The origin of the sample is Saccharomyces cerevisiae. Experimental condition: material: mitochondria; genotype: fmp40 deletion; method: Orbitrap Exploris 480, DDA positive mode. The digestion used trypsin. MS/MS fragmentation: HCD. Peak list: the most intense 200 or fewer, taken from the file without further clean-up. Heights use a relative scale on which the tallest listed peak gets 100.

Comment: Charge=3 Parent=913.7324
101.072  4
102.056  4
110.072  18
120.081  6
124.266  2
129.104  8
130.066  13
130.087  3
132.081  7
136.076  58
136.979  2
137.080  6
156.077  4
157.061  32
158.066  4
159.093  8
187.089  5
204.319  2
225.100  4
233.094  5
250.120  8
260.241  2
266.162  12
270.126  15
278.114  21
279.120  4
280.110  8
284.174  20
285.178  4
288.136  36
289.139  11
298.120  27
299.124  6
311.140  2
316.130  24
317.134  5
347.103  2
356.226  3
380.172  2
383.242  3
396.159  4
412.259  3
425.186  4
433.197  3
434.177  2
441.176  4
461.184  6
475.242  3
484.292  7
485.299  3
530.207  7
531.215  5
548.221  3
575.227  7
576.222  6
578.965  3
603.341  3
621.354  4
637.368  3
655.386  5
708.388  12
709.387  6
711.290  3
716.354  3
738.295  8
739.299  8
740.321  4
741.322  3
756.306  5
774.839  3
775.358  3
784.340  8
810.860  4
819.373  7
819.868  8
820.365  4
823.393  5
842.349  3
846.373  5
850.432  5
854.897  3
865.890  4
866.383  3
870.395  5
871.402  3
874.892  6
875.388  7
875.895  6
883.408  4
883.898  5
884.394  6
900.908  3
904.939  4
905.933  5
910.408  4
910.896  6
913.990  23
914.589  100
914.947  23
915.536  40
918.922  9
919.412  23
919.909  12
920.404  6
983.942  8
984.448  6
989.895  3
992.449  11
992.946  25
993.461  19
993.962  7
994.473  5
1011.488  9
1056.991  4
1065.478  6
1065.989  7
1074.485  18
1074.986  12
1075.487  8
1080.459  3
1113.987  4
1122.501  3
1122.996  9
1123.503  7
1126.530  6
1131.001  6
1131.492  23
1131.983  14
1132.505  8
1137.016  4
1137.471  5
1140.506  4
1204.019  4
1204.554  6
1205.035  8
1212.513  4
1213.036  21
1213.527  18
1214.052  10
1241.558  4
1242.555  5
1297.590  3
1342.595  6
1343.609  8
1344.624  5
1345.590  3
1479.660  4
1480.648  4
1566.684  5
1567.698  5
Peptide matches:
1. EWYNYFAQASHTDDSTDSHTVHK (99%)
Elemental formula: C120H163N33O42
Intensity explained: 48%
Protein match: Protein AFG1 (AFG1, P32317)
Position in protein: 313-335
Organism: Saccharomyces cerevisiae
Measured neutral mass: 2738.175 Da
Assigned peaks: 101.072 imm Q, 102.056 a1, 110.072 imm H, 120.081 imm F, 129.104 y1-H2O, 130.087 y1-NH3, 136.076 imm Y, 137.080 imm Y iso1, 159.093 imm W, 225.100 int. SH, 250.120 int. YN-CO, 266.162 y2-H2O, 278.114 int. YN, 279.120 int. YN iso1, 284.174 y2, 285.178 y2 iso1, 288.136 a2, 289.139 a2 iso1, 298.120 b2-H2O, 299.124 b2-H2O iso1, 311.140 int. YF, 316.130 b2, 317.134 b2 iso1, 383.242 y3, 425.186 int. NYF, 441.176 int. SHTD, 461.184 b3-H2O, 475.242 int. HTVH, 484.292 y4, 485.299 y4 iso1, 575.227 b4-H2O, 576.222 b4-NH3, 603.341 y5-H2O, 621.354 y5, 708.388 y6, 709.387 y6 iso1, 738.295 b5-H2O, 739.299 b5-H2O iso1, 740.321 y13^2+, 756.306 b5, 774.839 y14-H2O^2+, 810.860 y15-NH3^2+, 819.373 y15^2+, 819.868 y15^2+ iso1, 820.365 y15^2+ iso2, 823.393 y7, 874.892 y16-NH3^2+, 875.388 y16-NH3^2+ iso1, 875.895 y16-NH3^2+ iso2, 883.408 y16^2+, 910.408 y17-NH3^2+, 918.922 y17^2+, 983.942 y18-NH3^2+, 984.448 y18-NH3^2+ iso1, 992.449 y18^2+, 992.946 y18^2+ iso1, 993.461 y9-H2O, 994.473 y9-H2O iso1, 1011.488 y9, 1065.478 y19-NH3^2+, 1065.989 y19-NH3^2+ iso1, 1122.501 y20-NH3^2+, 1126.530 y10, 1131.001 y20^2+, 1204.019 y21-NH3^2+, 1212.513 y21^2+, 1241.558 y11, 1242.555 b10-H2O, 1342.595 y12, 1343.609 y12 iso1, 1344.624 y12 iso2, 1479.660 y13, 1566.684 y14, 1567.698 y14 iso1